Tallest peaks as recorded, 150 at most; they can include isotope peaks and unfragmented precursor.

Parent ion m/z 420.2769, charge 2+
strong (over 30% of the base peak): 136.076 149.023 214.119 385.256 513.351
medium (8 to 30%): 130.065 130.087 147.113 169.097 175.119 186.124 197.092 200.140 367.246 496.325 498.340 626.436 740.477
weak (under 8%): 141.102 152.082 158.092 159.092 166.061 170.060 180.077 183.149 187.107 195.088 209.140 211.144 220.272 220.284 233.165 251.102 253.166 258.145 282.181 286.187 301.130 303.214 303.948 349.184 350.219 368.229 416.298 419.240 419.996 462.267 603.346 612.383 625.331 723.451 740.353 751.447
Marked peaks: 147.11 = y1; 303.21 = y2; 416.30 = y3; 513.35 = y4; 626.44 = y5; 740.48 = y6; 214.12 = b2; 130.09 = y1-NH3; 286.19 = y2-NH3; 496.33 = y4-NH3; 723.45 = y6-NH3; 197.09 = b2-NH3; 186.12 = a2; 183.15 = internal IP-CO; 211.14 = internal IP; 367.25 = internal PLR
Best match: VNIPLRK
Posterior probability: 0.99
Mods: none | Elemental formula: C38H70N12O9 | Intensity explained: 50% | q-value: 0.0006 | Species: Equus caballus | Precursor neutral mass: 838.539 Da | Cleavage: one end was not made by the enzyme

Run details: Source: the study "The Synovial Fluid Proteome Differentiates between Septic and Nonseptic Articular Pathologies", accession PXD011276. Sample species: Equus caballus. The sample: material: synovial fluid; health: osteochondrosis; extract: ProteoMiner low-abundance protein enrichment, on-bead tryptic digest. Enzyme used for proteolysis: trypsin. Instrument for these spectra: Q Exactive.